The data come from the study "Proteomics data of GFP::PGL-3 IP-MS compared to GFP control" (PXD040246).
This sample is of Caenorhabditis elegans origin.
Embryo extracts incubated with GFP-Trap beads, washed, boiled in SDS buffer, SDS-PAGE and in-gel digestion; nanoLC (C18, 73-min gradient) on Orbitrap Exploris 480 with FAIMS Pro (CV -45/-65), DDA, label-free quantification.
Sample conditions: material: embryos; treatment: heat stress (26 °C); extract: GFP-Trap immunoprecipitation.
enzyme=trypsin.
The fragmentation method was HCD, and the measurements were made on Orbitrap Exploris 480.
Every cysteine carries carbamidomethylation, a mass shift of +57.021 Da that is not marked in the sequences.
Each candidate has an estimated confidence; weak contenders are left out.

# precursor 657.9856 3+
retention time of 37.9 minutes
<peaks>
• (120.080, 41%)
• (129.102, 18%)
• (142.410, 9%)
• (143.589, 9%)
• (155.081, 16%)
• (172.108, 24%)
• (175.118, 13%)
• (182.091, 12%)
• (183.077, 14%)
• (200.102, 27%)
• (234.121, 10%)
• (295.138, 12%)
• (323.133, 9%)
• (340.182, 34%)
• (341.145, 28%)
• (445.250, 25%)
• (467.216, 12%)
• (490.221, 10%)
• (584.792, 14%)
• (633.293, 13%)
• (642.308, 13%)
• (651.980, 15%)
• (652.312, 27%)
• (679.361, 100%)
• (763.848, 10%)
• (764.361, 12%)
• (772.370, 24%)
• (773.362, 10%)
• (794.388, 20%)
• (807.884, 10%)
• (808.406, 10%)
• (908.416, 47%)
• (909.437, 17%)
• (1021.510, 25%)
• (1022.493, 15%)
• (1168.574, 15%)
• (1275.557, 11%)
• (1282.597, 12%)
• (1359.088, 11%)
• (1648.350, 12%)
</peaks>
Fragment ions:
- y1 +R, 175.118
- y4 +AQA, 445.250
- y6 +PH, 679.361
- y6(2+), 340.182
- y7 +D, 794.388
- y8 +N, 908.416
- y9 +L, 1021.510
- y10 +F, 1168.574
- y10(2+), 584.792
- y14(2+), 772.370
- y15(2+) +A, 807.884
- b2 +QA, 200.102
- b15(2+), 764.361
- y11-NH3(2+), 633.293
- y14-NH3(2+), 763.848
- b2-H2O, 182.091
- b2-NH3, 183.077
- b4-NH3, 341.145
- b13-H2O, 1275.557
- a2, 172.108
- p-H2O(3+), 651.980
- p-NH3(3+), 652.312
- Imm-F, 120.080
Proposed peptide: QASAAGGFNFLNDPHAQAR
ID confidence: firm
Other contenders: n/a
Modifications: none | Explained intensity: 73% | Backbone bonds with an ion: 10 of 18 | Source protein: Transcription factor unc-37 (unc-37, O02482) | Organism: Caenorhabditis elegans | Observed mass: 1970.935 Da | Residues whose order the peaks leave open: Q1-A2, S3-A4, G6-N9, P14-H15, A16-A18